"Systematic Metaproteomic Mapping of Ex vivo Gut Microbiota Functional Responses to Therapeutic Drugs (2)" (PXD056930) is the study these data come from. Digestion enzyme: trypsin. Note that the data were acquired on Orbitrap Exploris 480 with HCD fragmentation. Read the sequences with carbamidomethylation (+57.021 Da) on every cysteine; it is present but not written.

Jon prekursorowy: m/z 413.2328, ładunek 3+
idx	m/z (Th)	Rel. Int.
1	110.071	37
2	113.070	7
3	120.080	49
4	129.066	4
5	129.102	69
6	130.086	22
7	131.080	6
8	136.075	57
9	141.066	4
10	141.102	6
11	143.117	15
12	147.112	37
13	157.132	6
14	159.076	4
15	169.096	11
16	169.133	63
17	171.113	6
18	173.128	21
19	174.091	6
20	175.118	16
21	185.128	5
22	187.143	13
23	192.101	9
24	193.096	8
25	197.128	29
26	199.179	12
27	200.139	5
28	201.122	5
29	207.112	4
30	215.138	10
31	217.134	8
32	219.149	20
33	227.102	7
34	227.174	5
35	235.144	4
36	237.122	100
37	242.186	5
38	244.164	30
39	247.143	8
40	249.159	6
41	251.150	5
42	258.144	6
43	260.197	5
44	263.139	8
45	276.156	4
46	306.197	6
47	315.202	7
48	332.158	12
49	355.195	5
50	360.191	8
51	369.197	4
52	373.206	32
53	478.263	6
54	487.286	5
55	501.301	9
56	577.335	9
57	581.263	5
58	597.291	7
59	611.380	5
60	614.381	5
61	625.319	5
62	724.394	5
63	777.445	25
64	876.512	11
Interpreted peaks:
mz,ion
147.112,y1 +K
276.156,y2 +E
373.206,y3 +P
501.301,y4 +K
614.381,y5 +L
777.445,y6 +Y
876.512,y7 +V
487.286,y8(2+) +P
129.102,y1-H2O
130.086,y1-NH3
258.144,y2-H2O
355.195,y3-H2O
237.122,a2
360.191,internal-YPV
136.075,imm. Y
Putative IDs: {"TYPVYLKPEK": "confident"}
Mods: none | Precursor mass error: +0.9 ppm | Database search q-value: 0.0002 | Observed mass: 1236.677 Da